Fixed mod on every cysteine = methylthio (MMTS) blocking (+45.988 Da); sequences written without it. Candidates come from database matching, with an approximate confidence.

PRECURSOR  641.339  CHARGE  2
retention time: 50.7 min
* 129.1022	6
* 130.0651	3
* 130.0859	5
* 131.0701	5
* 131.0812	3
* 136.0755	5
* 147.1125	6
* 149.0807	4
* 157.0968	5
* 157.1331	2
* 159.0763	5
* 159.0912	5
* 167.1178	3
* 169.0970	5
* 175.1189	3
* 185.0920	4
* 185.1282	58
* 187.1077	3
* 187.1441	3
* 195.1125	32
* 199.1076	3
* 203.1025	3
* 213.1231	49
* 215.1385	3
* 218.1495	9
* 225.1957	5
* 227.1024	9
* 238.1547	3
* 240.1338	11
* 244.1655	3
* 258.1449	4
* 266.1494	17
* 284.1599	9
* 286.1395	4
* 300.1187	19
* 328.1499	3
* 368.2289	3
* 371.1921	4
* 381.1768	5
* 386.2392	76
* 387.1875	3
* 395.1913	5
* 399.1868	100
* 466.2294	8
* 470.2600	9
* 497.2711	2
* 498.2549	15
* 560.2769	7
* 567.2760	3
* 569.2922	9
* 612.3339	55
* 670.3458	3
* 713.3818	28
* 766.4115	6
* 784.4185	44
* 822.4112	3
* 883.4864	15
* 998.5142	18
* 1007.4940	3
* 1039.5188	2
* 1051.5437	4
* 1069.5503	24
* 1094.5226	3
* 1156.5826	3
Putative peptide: [Delta:H(2)C(2)]-VSADVATPEPAAK (probable, 85%) or something else (outside chance, 15%)
Modifications: an acetaldehyde adduct on the N-terminus
Explained intensity: 87%
Species: Marchantia polymorpha
Precursor neutral mass: 1280.663 Da
Fragment matches: 129.10 y(1)-H2O, 130.09 y(1)-NH3, 131.08 int SA-CO, 147.11 y(1), 159.08 int SA, 169.10 int PA, 185.13 a(2), 195.11 b(2)-H2O, 199.11 int TP, 213.12 b(2), 218.15 y(2), 227.10 int PE, 240.13 int PAA, 266.15 b(3)-H2O, 284.16 b(3), 286.14 int ADV, 328.15 int TPE, 368.23 y(4)-H2O, 371.19 a(4), 381.18 b(4)-H2O, 386.24 y(4), 387.19 int DVAT, 395.19 int PEPA, 399.19 b(4), 466.23 int PEPAA, 470.26 a(5), 497.27 y(5)-H2O, 498.25 b(5), 569.29 b(6), 612.33 y(6), 670.35 b(7), 713.38 y(7), 766.41 y(8)-H2O, 784.42 y(8), 883.49 y(9), 998.51 y(10), 1051.54 y(11)-H2O, 1069.55 y(11), 1156.58 y(12)

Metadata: Organism of origin: Marchantia polymorpha. Protease for the digest: trypsin. MS2 spectra: HCD, acquired on Orbitrap Exploris 480.